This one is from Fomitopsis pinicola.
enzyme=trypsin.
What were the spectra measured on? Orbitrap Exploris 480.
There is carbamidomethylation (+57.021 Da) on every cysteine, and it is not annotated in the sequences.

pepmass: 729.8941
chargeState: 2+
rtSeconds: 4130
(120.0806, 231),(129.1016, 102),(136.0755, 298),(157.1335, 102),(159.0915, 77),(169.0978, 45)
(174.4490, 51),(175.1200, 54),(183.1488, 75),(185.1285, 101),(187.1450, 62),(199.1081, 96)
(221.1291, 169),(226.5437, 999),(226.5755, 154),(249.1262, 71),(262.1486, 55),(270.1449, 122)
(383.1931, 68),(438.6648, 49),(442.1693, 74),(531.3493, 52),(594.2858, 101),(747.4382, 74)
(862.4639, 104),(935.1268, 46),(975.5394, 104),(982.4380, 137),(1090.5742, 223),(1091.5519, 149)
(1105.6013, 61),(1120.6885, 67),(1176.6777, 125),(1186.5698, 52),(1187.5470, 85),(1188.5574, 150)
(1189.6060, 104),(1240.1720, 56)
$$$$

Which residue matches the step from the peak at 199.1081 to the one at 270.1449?
The gap amounts to 71.0368; the matching residue is alanine (A) at residue mass 71.0371.

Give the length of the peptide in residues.
The peptide is 14 residues long.

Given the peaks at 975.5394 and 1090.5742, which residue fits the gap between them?
Gap: 115.0348 | Match: aspartate (D) | Residue mass: 115.0269

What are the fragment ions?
[(175.1200, "y1"), (262.1486, "y2"), (747.4382, "y7"), (862.4639, "y8"), (975.5394, "y9"), (1090.5742, "y10"), (199.1081, "b2"), (270.1449, "b3")]

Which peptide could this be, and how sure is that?
* TPAVDIDLVSSVSR | secure, 99%

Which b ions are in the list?
b2 and b3.

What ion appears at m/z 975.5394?
Ion y9 is the peak at m/z 975.5394: the last 9 residues (IDLVSSVSR), charge 1+.